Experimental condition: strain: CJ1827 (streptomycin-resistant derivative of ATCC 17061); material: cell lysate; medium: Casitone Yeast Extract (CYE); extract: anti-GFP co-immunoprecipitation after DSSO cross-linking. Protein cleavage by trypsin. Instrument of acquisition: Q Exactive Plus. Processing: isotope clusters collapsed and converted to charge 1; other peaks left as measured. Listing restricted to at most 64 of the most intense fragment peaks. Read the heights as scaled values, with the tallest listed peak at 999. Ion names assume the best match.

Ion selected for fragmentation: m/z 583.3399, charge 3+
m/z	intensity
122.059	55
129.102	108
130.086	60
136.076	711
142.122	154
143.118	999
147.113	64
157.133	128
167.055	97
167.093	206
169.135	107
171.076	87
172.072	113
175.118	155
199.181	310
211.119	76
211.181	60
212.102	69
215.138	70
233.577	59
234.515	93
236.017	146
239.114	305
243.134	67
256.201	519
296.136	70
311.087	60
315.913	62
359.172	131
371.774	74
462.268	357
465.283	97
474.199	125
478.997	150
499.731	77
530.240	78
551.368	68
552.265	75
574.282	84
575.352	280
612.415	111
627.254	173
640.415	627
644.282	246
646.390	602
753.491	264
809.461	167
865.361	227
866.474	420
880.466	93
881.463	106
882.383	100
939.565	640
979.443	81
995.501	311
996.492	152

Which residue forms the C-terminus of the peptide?
It is arginine (R).

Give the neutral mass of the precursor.
Result 1746.998 Da; calc: (m/z − 1.00728) × 3.

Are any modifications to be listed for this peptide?
No, none.

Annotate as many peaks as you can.
175.12 -> y1 | 462.27 -> y4 | 575.35 -> y5 | 646.39 -> y6 | 809.46 -> y7 | 866.47 -> y8 | 640.42 -> b6 | 753.49 -> b7 | 939.57 -> b9 | 551.37 -> b5-H2O | 215.14 -> internal-IT | 243.13 -> internal-LE | 136.08 -> imm. Y

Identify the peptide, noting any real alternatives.
RVLLSALEGYAITSVR
P(correct): 99%